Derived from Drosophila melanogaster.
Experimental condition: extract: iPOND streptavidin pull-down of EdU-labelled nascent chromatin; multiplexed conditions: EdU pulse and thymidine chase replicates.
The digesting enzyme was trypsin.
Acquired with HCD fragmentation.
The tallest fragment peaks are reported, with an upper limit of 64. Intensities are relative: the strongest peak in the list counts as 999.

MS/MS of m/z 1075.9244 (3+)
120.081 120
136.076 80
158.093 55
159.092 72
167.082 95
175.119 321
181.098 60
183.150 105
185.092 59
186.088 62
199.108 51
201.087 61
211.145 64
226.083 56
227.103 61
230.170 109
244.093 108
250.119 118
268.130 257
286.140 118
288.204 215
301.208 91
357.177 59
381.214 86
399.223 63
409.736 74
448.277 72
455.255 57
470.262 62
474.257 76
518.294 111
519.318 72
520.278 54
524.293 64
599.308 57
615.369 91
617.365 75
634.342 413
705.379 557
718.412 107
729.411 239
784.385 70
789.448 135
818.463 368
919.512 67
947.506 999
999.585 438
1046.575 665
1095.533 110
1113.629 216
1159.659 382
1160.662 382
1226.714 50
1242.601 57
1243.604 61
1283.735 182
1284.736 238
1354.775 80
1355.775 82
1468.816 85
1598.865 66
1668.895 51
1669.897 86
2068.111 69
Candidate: (+229.16)-AFADALEVIPSTLAENAGLNPIATVTELR
Certainty: 99%
From protein: T-complex protein 1 subunit delta (CCT4, Q9VK69) | Protein positions: 446-474 | Organism: Drosophila melanogaster | Stretches of unproven order: P10-L13, A14-E15, P21-I22, T26-E27
Ions assigned: 175.119 y1; 288.204 y2; 518.294 y4; 617.365 y5; 718.412 y6; 789.448 y7; 999.585 y9; 1113.629 y10; 1226.714 y11; 1283.735 y12; 1354.775 y13; 1468.816 y14; 1668.895 y16; 301.208 b1; 448.277 b2; 519.318 b3; 634.342 b4; 705.379 b5; 818.463 b6; 947.506 b7; 1046.575 b8; 1159.659 b9; 158.093 y1-17; 919.512 a7; 167.082 internal PS-18; 183.150 internal IP-28; 185.092 internal PS; 186.088 internal NA; 201.087 internal AE; 211.145 internal IP; 226.083 internal EN-18; 244.093 internal EN; 268.130 internal PST-18; 286.140 internal PST; 399.223 internal IPST; 470.262 internal PSTLA; 599.308 internal PSTLAE; 120.081 immonium F; 230.170 tag ion; 1160.662 b9 13C; 1284.736 y12 13C; 1355.775 y13 13C; 1669.897 y16 13C